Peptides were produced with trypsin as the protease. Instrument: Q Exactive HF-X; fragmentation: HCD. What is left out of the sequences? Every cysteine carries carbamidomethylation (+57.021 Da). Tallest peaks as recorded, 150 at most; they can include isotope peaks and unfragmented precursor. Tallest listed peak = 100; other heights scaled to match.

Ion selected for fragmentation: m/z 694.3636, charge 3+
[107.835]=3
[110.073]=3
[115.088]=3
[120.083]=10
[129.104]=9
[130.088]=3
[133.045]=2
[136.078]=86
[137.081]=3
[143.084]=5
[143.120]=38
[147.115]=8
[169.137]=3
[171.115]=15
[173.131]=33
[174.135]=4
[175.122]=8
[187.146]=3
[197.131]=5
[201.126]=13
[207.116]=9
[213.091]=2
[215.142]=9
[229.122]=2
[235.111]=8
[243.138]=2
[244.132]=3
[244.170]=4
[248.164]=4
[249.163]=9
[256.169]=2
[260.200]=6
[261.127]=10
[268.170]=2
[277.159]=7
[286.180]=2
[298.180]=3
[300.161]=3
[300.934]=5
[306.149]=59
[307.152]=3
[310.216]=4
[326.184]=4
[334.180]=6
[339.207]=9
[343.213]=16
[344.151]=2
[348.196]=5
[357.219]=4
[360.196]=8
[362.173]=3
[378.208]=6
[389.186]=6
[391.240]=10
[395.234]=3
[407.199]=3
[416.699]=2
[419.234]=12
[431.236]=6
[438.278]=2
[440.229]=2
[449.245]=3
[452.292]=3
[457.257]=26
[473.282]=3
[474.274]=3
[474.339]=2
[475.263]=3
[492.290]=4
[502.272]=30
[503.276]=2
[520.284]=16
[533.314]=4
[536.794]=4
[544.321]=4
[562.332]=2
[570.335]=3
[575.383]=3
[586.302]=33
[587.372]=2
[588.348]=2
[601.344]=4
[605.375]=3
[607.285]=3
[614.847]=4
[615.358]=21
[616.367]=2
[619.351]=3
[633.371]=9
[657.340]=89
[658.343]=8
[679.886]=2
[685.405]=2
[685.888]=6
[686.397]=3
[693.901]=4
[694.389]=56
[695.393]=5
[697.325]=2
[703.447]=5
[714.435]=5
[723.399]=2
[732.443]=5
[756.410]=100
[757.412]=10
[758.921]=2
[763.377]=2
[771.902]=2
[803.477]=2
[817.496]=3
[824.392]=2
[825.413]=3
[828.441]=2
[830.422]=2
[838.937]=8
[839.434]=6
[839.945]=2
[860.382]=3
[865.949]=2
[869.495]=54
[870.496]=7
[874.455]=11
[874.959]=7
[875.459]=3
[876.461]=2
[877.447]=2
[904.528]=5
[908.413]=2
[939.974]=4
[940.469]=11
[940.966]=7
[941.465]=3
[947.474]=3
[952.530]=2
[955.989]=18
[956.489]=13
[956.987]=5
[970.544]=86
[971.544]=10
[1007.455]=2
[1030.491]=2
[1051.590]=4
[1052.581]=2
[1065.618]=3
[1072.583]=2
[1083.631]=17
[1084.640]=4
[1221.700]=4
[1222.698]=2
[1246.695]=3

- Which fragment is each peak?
  147.12 is y1 +K, 260.20 is y2 +L, 187.15 is y3 2+ +I, 474.34 is y4 +T, 575.38 is y5 +T, 703.45 is y7 +GA, 817.50 is y8 +N, 904.53 is y9 +S, 1051.59 is y10 +F, 1221.70 is y12 +GL, 679.89 is y13 2+ +H, 723.40 is y14 2+ +S, 758.92 is y15 2+ +A, 838.94 is y16 2+ +C, 874.46 is y17 2+ +A, 955.99 is y18 2+ +Y, 171.12 is b2 +AV, 334.18 is b3 +Y, 860.38 is b8, 1030.49 is b10 +GL, 129.10 is y1-H2O, 130.09 is y1-NH3, 830.42 is y16-NH3 2+, 865.95 is y17-NH3 2+, 947.47 is y18-NH3 2+, 143.12 is a2, 348.20 is internal-LFS, 110.07 is immonium H, 120.08 is immonium F, 133.05 is immonium C(cam), 136.08 is immonium Y, 137.08 is immonium Y isotope, 839.43 is y16 2+ isotope, 874.96 is y17 2+ isotope, 875.46 is y17 2+ 2nd isotope, 956.49 is y18 2+ isotope, 956.99 is y18 2+ 2nd isotope, 1222.70 is y12 isotope

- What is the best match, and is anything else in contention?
  * AVYACASHGLFSNGATTILK (almost certain, 99%)
Likely interfering peptide: AAYLTLVAENPAR [z=2] - 143.08 is b2, 175.12 is y1, 306.15 is b3, 343.21 is y3, 419.23 is b4, 457.26 is y4, 520.28 is b5, 586.30 is y5, 633.37 is b6, 657.34 is y6, 732.44 is b7, 756.41 is y7, 803.48 is b8, 869.50 is y8, 970.54 is y9, 1083.63 is y10, 1246.70 is y11